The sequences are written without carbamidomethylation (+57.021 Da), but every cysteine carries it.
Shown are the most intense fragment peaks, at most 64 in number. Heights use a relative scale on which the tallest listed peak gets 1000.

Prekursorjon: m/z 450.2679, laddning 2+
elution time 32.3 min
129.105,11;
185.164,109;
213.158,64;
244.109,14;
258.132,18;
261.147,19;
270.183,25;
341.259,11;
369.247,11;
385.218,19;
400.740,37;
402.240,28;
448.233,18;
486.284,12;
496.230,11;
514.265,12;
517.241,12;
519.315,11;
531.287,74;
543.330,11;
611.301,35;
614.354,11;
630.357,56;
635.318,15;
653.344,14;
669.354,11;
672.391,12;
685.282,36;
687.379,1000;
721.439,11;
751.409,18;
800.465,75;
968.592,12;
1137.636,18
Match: VIGVENLR - confident
Modifications: none | Elemental formula: C39H70N12O12 | Calculated mass: 898.5236 Da | Share of listed intensity explained: 82% | Bonds covered: 5 of 7 | Protein's organism: Mus musculus | Order not fixed by the main ion series: N6-R8
Explained peaks: y(6) 687.379; a(2) 185.164; y(7) 800.465; y(4) 531.287; b(2) 213.158; y(5) 630.357; y(7)++ 400.740; y(3) 402.240; b(3) 270.183; y(3)-NH3 385.218; y(4)-NH3 514.265; b(4) 369.247; y(6)-H2O 669.354

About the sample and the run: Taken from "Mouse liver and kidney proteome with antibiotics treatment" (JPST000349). The sample was obtained from Mus musculus. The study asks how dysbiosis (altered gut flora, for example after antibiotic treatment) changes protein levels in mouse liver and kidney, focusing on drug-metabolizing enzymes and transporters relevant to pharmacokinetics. For digestion, trypsin was used. The data come from TripleTOF 5600.